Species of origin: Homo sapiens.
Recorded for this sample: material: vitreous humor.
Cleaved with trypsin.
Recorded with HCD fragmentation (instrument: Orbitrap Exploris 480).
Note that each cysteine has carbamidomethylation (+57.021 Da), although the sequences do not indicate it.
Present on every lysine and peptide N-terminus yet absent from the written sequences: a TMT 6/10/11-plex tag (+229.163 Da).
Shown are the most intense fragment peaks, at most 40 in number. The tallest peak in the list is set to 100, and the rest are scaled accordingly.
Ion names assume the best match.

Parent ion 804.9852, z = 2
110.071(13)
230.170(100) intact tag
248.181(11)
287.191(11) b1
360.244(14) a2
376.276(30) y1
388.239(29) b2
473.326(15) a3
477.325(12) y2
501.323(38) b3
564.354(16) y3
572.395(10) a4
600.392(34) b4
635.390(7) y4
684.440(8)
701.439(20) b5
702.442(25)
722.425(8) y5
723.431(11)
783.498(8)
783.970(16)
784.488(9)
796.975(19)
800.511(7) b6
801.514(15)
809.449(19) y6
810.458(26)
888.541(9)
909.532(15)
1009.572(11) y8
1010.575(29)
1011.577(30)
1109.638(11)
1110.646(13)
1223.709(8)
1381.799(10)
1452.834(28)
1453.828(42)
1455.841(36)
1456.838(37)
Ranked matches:
  GTLVTVSSASTK, 0.99
Elemental formula: C64[13C]8H127N15[15N]2O23 | Matched intensity: 47% | Bonds covered: 11 of 11 | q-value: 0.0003 | Protein's organism: Homo sapiens | Neutral mass: 1607.956 Da | Order not fixed by the main ion series: none